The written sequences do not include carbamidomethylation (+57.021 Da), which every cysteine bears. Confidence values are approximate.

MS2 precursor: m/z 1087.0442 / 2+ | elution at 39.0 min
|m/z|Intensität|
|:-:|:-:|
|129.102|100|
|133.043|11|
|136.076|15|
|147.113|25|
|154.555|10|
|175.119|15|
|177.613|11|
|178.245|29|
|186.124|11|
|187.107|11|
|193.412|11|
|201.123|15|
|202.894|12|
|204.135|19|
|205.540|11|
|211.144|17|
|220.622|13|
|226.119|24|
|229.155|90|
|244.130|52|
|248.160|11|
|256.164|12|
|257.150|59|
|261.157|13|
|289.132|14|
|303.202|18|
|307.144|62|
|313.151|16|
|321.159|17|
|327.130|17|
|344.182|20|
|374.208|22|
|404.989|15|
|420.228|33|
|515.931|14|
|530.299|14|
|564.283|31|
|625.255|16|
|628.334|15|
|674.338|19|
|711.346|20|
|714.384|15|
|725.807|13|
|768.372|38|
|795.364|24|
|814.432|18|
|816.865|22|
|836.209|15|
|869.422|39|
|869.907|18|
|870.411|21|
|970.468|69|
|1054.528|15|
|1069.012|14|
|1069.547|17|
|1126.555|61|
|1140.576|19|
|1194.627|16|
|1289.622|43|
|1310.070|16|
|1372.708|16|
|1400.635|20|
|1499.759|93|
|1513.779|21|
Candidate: IETSDKPIYGVTTGFGSLCK
Posterior probability: 0.99
Alternative assignments: none found
Theoretical neutral mass: 2172.0773 Da | Error: -1.6 ppm | Explained intensity: 47% | Backbone bonds with an ion: 13 of 19 | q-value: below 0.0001 | Protein: Histidine ammonia-lyase (hutH, A0A2D3L8B1) | Measured neutral mass: 2172.074 Da | Order not shown by the fragments: I1-T3, S4-D5, P7-I8, G10-V11, G16-S17
Matched peaks:
y1-H2O: 129.102
immonium C(cam): 133.043
immonium Y: 136.076
y1: 147.113
y2-H2O: 289.132
y2: 307.144
b3: 344.182
internal-PIY: 374.208
y3: 420.228
internal-PIYGV: 530.299
y5: 564.283
b6: 674.338
y6: 711.346
y7: 768.372
y15++: 814.432
y8: 869.422
y9: 970.468
y11: 1126.555
y12: 1289.622
y14: 1499.759

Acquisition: This one is from Prevotella intermedia ATCC 25611 = DSM 20706. Proteolysis was carried out with trypsin. Instrument: Orbitrap Fusion Lumos.